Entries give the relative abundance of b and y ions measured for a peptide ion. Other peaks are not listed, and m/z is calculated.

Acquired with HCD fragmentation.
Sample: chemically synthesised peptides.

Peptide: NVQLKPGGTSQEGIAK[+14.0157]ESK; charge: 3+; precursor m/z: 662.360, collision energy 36
[147.113, 22%] <y1>;[214.119, 70%] <b2>;[234.145, 39%] <y2>;[342.177, 72%] <b3>;[363.187, 21%] <y3>;
[455.261, 33%] <b4>;[505.298, 20%] <y4>;[576.335, 38%] <y5>;[620.320, 30%] <b12²⁺>;[653.336, 10%] <y13²⁺>;
[689.419, 6%] <y6>;[701.862, 100%] <y14²⁺>;[740.891, 7%] <b15²⁺>;[746.441, 56%] <y7>;[765.910, 54%] <y15²⁺>;
[822.452, 27%] <y16²⁺>;[875.483, 28%] <y8>;[876.468, 10%] <b17²⁺>;[886.481, 44%] <y17²⁺>;[1090.574, 7%] <y10>;
[1402.717, 27%] <y14>

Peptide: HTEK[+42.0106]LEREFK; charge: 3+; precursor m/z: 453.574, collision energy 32
[147.113, 76%] <y1>;[239.114, 42%] <b2>;[269.635, 8%] <b4²⁺>;[290.166, 5%] <y4²⁺>;[294.181, 58%] <y2>;
[423.224, 5%] <y3>;[468.749, 34%] <b7²⁺>;[496.282, 17%] <y7²⁺>;[533.270, 100%] <b8²⁺>;[538.262, 34%] <b4>;
[560.803, 23%] <y8²⁺>;[579.325, 18%] <y4>;[606.804, 47%] <b9²⁺>;[611.327, 81%] <y9²⁺>;[708.367, 30%] <y5>;
[821.452, 38%] <y6>;[991.557, 25%] <y7>

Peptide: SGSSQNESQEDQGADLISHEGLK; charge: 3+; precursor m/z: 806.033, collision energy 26
[145.061, 9%] <b2>;[147.113, 6%] <y1>;[232.093, 18%] <b3>;[317.218, 8%] <y3>;[319.125, 8%] <b4>;
[335.680, 3%] <y6²⁺>;[392.222, 7%] <y7²⁺>;[446.261, 7%] <y4>;[447.183, 11%] <b5>;[448.764, 6%] <y8²⁺>;
[506.277, 7%] <y9²⁺>;[541.796, 6%] <y10²⁺>;[561.226, 6%] <b6>;[570.306, 19%] <y11²⁺>;[583.320, 8%] <y5>;
[634.336, 10%] <y12²⁺>;[670.352, 42%] <y6>;[690.269, 14%] <b7>;[691.849, 13%] <y13²⁺>;[756.370, 23%] <y14²⁺>;
[783.436, 23%] <y7>;[820.400, 19%] <y15²⁺>;[863.916, 96%] <y16²⁺>;[896.520, 15%] <y8>;[905.360, 5%] <b9>;
[928.437, 47%] <y17²⁺>;[985.458, 100%] <y18²⁺>;[1011.547, 20%] <y9>;[1034.402, 5%] <b10>;[1049.488, 19%] <y19²⁺>;
[1082.584, 9%] <y10>;[1093.004, 22%] <y20²⁺>;[1136.520, 7%] <y21²⁺>;[1139.605, 23%] <y11>;[1149.429, 3%] <b11>;
[1267.664, 5%] <y12>;[1382.691, 7%] <y13>;[1520.573, 3%] <b15>

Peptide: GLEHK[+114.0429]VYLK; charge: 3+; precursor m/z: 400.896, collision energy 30
[147.113, 100%] <y1>;[171.113, 37%] <b2>;[260.197, 43%] <y2>;[423.260, 75%] <y3>;[437.214, 10%] <b4>;
[451.266, 38%] <y6²⁺>;[515.788, 22%] <y7²⁺>;[522.329, 36%] <y4>;[572.330, 30%] <y8²⁺>;[679.352, 4%] <b5>;
[764.466, 26%] <y5>;[778.421, 5%] <b6>;[941.484, 5%] <b7>

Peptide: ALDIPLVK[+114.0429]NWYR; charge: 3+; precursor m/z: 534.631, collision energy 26
[175.119, 2%] <y1>;[185.128, 10%] <b2>;[300.155, 14%] <b3>;[338.182, 2%] <y2>;[413.239, 3%] <b4>;
[440.725, 3%] <y5²⁺>;[490.259, 2%] <y6²⁺>;[524.262, 2%] <y3>;[546.801, 1%] <y7²⁺>;[595.327, 100%] <y8²⁺>;
[638.305, 5%] <y4>;[651.870, 7%] <y9²⁺>;[709.383, 15%] <y10²⁺>;[765.925, 2%] <y11²⁺>;[880.442, 5%] <y5>;
[979.511, 3%] <y6>;[1092.595, 1%] <y7>;[1189.648, 4%] <y8>

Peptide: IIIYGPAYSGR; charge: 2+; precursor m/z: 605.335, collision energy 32
[175.119, 3%] <y1>;[227.175, 99%] <b2>;[232.140, 1%] <y2>;[319.172, 4%] <y3>;[325.666, 10%] <y6²⁺>;
[340.259, 18%] <b3>;[354.177, 4%] <y7²⁺>;[435.709, 3%] <y8²⁺>;[482.236, 5%] <y4>;[503.323, 1%] <b4>;
[553.273, 4%] <y5>;[650.326, 44%] <y6>;[707.347, 100%] <y7>;[870.410, 98%] <y8>;[983.495, 86%] <y9>;
[1096.579, 5%] <y10>

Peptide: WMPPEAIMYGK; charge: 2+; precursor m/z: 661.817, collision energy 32
[147.113, 4%] <y1>;[204.134, 6%] <y2>;[318.127, 5%] <b2>;[367.198, 5%] <y3>;[454.731, 22%] <y8²⁺>;
[498.238, 5%] <y4>;[503.257, 100%] <y9²⁺>;[611.322, 3%] <y5>;[682.359, 4%] <y6>;[811.402, 5%] <y7>;
[908.455, 23%] <y8>;[1005.507, 42%] <y9>;[1136.548, 1%] <y10>

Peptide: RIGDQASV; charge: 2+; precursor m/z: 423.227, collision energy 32
[118.086, 45%] <y1>;[205.118, 60%] <y2>;[270.192, 7%] <b2>;[285.653, 7%] <b5²⁺>;[321.172, 2%] <b6²⁺>;
[327.214, 5%] <b3>;[364.688, 3%] <b7²⁺>;[442.241, 88%] <b4>;[570.299, 100%] <b5>;[641.337, 77%] <b6>;
[728.369, 33%] <b7>

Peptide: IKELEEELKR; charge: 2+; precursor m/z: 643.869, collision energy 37
[175.119, 34%] <y1>;[242.186, 16%] <b2>;[303.214, 5%] <y2>;[371.229, 15%] <b3>;[416.298, 11%] <y3>;
[458.759, 2%] <y7²⁺>;[545.341, 14%] <y4>;[587.327, 27%] <y9²⁺>;[674.383, 23%] <y5>;[803.426, 29%] <y6>;
[916.510, 56%] <y7>;[1045.552, 100%] <y8>;[1173.647, 9%] <y9>

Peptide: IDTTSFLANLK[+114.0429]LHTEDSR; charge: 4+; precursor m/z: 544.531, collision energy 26
[229.118, 28%] <b2>;[262.151, 24%] <y2>;[330.166, 3%] <b3>;[372.667, 2%] <y6²⁺>;[377.178, 2%] <y3>;
[404.883, 2%] <y9³⁺>;[429.209, 6%] <y7²⁺>;[442.897, 6%] <y10³⁺>;[466.576, 9%] <y11³⁺>;[504.271, 8%] <y12³⁺>;
[506.221, 3%] <y4>;[518.246, 3%] <b5>;[550.278, 29%] <y8²⁺>;[553.293, 5%] <y13³⁺>;[582.304, 10%] <y14³⁺>;
[606.820, 22%] <y9²⁺>;[615.987, 13%] <y15³⁺>;[649.669, 30%] <y16³⁺>;[663.842, 65%] <y10²⁺>;[665.314, 19%] <b6>;
[667.669, 1%] <b17³⁺>;[688.012, 27%] <y17³⁺>;[699.360, 100%] <y11²⁺>;[744.327, 7%] <y6>;[755.902, 39%] <y12²⁺>;
[778.398, 5%] <b7>;[829.436, 21%] <y13²⁺>;[849.435, 1%] <b8>;[857.411, 5%] <y7>;[872.952, 33%] <y14²⁺>;
[923.476, 9%] <y15²⁺>;[963.478, 2%] <b9>;[1099.549, 1%] <y8>

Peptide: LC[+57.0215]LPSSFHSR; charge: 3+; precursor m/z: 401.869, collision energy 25
[175.119, 2%] <y1>;[200.109, 3%] <y3²⁺>;[262.151, 4%] <y2>;[273.643, 2%] <y4²⁺>;[274.122, 34%] <b2>;
[317.159, 2%] <y5²⁺>;[360.675, 6%] <y6²⁺>;[387.206, 3%] <b3>;[399.210, 8%] <y3>;[409.201, 100%] <y7²⁺>;
[465.743, 40%] <y8²⁺>;[545.759, 8%] <y9²⁺>;[546.278, 10%] <y4>;[633.310, 10%] <y5>;[720.342, 19%] <y6>;
[817.395, 44%] <y7>

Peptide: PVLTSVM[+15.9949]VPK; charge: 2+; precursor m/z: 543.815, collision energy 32
[147.113, 9%] <y1>;[197.128, 100%] <b2>;[244.166, 36%] <y2>;[310.213, 18%] <b3>;[343.234, 8%] <y3>;
[411.260, 5%] <b4>;[490.269, 6%] <y4>;[498.292, 2%] <b5>;[589.338, 6%] <y5>;[597.361, 2%] <b6>;
[676.370, 21%] <y6>;[744.396, 3%] <b7>;[777.417, 44%] <y7>;[890.502, 76%] <y8>;[989.570, 17%] <y9>